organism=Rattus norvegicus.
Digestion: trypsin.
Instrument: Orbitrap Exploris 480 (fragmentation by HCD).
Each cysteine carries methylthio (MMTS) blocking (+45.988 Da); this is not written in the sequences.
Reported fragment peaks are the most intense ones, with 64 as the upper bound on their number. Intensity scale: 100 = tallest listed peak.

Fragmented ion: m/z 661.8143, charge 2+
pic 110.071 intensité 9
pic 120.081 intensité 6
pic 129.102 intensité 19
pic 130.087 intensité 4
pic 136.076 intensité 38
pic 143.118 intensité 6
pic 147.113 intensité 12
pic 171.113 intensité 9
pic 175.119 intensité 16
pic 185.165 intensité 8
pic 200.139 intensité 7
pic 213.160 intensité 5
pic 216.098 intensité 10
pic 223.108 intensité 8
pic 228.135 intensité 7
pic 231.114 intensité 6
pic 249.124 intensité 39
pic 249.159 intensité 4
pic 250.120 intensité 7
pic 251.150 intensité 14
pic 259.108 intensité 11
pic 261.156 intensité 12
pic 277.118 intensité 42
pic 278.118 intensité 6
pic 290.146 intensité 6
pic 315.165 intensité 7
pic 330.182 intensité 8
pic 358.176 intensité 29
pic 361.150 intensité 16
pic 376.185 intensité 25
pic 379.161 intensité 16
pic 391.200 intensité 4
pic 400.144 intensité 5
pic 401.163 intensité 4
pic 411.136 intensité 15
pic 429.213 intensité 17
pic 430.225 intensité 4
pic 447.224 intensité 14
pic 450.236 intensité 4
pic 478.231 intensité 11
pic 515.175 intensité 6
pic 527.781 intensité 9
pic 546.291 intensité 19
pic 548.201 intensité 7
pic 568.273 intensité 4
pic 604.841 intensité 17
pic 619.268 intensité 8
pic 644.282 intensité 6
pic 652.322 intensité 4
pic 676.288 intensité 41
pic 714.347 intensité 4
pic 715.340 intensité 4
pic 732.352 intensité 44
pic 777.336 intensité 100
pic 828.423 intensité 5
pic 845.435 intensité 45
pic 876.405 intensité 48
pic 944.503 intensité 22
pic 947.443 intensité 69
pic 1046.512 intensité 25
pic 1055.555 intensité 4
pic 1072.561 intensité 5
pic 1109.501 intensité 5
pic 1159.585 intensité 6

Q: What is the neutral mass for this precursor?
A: Taking the proton mass 1.00728 off the m/z and then multiplying by 2 gives 1321.614 Da.

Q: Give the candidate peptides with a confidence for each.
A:
1. EFVAVTGAEEDR (near certain, 99%)

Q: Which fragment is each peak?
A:
- immonium F, 120.081
- internal-VA-CO, 143.118
- internal-VA, 171.113
- y1, 175.119
- a2, 249.124
- b2-H2O, 259.108
- b2, 277.118
- y2, 290.146
- b3-H2O, 358.176
- b3, 376.185
- b4-H2O, 429.213
- b4, 447.224
- b5, 546.291
- y5, 619.268
- y6, 676.288
- y7, 777.336
- y8, 876.405
- y9, 947.443
- y10, 1046.512

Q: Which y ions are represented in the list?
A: y1, y2, y5, y6, y7, y8, y9 and y10.